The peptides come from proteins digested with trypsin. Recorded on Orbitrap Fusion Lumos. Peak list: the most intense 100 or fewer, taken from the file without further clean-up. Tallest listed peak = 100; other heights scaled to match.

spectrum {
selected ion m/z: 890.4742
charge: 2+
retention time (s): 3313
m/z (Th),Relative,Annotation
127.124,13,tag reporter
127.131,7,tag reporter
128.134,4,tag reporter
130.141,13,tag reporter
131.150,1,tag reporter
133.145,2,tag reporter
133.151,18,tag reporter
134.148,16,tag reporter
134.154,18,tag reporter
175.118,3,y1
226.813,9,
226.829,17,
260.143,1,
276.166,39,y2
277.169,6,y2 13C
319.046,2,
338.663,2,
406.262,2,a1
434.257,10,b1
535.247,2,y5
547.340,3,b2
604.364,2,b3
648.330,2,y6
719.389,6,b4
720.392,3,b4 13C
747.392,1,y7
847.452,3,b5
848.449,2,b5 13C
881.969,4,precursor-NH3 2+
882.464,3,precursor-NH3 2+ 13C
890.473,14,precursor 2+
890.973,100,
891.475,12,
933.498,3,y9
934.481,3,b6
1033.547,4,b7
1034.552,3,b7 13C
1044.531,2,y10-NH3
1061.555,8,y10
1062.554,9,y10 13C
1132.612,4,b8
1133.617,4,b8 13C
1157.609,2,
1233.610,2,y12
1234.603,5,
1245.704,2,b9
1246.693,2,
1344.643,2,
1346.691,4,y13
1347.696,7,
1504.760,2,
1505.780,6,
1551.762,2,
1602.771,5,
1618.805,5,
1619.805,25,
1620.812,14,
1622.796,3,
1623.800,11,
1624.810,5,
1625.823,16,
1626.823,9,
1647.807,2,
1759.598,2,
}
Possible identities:
1. [TMTpro]-ELGDQSVVISGDTR, probability 0.99
Modified residues: a TMTpro tag on the N-terminus | Formula: C68[13C]7H127N19[15N]2O28 | Calculated monoisotopic mass: 1778.9335 Da | Share of listed intensity explained: 48% | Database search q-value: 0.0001 | Precursor neutral mass: 1778.934 Da